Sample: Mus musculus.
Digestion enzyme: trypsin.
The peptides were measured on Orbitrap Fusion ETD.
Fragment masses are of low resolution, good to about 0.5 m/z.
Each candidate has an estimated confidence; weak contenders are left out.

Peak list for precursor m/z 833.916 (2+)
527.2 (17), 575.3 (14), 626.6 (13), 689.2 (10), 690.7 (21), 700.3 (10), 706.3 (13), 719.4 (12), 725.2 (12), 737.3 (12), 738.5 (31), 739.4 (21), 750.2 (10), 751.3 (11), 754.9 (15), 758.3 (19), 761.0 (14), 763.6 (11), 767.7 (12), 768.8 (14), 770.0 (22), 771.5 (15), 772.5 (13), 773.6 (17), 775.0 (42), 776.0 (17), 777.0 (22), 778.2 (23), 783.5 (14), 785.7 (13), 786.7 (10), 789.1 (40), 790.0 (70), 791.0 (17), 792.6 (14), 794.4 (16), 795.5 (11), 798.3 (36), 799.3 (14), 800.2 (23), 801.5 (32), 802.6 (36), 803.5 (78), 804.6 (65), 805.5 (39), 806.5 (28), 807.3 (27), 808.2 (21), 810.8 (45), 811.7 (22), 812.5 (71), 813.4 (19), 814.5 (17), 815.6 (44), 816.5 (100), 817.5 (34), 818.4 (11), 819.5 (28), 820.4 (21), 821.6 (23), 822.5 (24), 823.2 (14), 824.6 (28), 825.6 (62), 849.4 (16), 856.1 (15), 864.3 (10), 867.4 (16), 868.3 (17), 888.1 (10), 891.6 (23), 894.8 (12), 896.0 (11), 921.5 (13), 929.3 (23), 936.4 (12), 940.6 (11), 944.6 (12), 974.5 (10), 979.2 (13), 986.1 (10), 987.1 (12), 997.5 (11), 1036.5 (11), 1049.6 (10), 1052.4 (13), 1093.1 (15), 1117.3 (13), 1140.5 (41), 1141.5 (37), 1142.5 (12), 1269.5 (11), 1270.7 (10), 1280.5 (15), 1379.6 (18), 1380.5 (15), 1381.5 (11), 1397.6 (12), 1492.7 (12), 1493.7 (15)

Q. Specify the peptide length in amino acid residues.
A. Its length is 14 residues.

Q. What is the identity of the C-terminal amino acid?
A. R = arginine.

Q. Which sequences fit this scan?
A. LRQEGSEEGMYVLR
P(correct): 99%

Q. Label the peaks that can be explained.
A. 527.2 -> b4, 738.5 -> y6, 800.2 -> b7, 867.4 -> y7, 929.3 -> b8, 1117.3 -> b10, 1140.5 -> y10, 1141.5 -> y10 M+1, 1269.5 -> y11, 1270.7 -> y11 M+1, 1280.5 -> b11, 1379.6 -> b12, 1380.5 -> b12 M+1, 1397.6 -> y12, 1492.7 -> b13

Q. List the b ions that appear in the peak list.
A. b4, b7, b8, b10, b11, b12 and b13.

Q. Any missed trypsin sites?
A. The count is 1, after R2.

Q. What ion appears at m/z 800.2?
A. m/z 800.2 is identified as b7, representing the first 7 residues (LRQEGSE), charge 1+.

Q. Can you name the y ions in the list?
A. y6, y7, y10, y11 and y12.